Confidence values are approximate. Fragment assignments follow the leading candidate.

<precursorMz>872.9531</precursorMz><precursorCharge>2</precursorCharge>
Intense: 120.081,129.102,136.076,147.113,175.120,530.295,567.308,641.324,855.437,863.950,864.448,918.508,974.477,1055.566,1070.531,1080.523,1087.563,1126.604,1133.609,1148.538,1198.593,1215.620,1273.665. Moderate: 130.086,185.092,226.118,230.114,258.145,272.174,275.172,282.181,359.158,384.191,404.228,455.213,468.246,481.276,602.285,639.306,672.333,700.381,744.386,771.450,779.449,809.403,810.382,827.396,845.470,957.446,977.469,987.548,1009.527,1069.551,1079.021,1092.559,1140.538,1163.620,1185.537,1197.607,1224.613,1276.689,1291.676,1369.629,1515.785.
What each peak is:
147.11 y1 +K
275.17 y2 +Q
530.30 y5 +PSA
918.51 y8 +FIQ
1055.57 y9 +H
1126.60 y10 +A
1273.67 y11 +F
230.11 b2 +QT
359.16 b3 +E
974.48 b8
1087.56 b9 +I
1215.62 b10 +Q
129.10 y1-18
130.09 y1-17
258.15 y2-17
641.32 y6-17
455.21 b4-17
602.29 b5-17
672.33 b6-18
809.40 b7-18
810.38 b7-17
957.45 b8-17
1069.55 b9-18
1070.53 b9-17
1197.61 b10-18
1198.59 b10-17
863.95 prec-18^2+
864.45 prec-17^2+
185.09 PS internal
226.12 QP internal
384.19 QPSA internal
120.08 imm(F)
Suggested sequence: QTELFAHFIQPSAQK
How sure: 99%
Modified residues: none
Elemental formula: C80H121N21O23
Theoretical neutral mass: 1743.8944 Da
Matched intensity: 59%
Protein: SWI/SNF-related matrix-associated actin-dependent regulator of chromatin subfamily A member 1 (SMARCA1, P28370)
Position in protein: 101-115
Protein's organism: Homo sapiens

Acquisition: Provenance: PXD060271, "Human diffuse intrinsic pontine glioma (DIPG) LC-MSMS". The biological material was derived from Homo sapiens. Protease: trypsin. Instrument and fragmentation method: Q Exactive HF, HCD.